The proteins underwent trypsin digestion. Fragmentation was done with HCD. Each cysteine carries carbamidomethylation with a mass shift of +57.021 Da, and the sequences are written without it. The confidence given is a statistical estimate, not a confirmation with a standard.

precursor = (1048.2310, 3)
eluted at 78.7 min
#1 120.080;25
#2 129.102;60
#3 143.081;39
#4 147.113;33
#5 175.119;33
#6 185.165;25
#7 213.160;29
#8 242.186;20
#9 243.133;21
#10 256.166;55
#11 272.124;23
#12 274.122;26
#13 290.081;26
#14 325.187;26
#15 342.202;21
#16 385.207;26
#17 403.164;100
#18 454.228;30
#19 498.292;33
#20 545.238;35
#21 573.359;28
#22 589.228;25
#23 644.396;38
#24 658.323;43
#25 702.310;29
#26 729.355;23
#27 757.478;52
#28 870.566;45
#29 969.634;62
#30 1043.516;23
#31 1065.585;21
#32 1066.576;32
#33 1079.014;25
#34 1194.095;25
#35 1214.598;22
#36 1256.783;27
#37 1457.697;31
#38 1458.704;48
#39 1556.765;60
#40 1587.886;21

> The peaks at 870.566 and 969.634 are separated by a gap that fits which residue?
With a residue mass of 99.068, valine (V) matches the gap of 99.068.

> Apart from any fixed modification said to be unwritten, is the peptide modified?
Yes (carbamylation on the N-terminus).

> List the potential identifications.
  [Carbamyl]-VLCELADLQDKEVGDGTTSVVIIAAELLK, probability 0.98

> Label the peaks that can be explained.
| m/z | ion |
|---|---|
| 129.102 | y(1)-18 |
| 143.081 | b(1) |
| 147.113 | y(1) |
| 185.165 | internal-VI-28 |
| 213.160 | internal-VI |
| 242.186 | y(2)-18 |
| 243.133 | internal-EL |
| 256.166 | b(2) |
| 272.124 | internal-VGD |
| 274.122 | internal-LC |
| 290.081 | internal-CE |
| 385.207 | internal-IAAE |
| 403.164 | internal-LCE |
| 545.238 | b(4) |
| 573.359 | y(5) |
| 644.396 | y(6) |
| 658.323 | b(5) |
| 729.355 | b(6) |
| 757.478 | y(7) |
| 870.566 | y(8) |
| 969.634 | y(9) |
| 1079.014 | b(20)-17^2 |
| 1256.783 | y(12) |
| 1457.697 | b(12) |
| 1458.704 | b(12)+i |
| 1556.765 | b(13) |

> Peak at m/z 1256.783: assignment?
m/z: 1256.783 | Ion: y(12) | Description: the last 12 residues (TSVVIIAAELLK), charge 1+

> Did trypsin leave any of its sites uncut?
Missed after K11; count 1.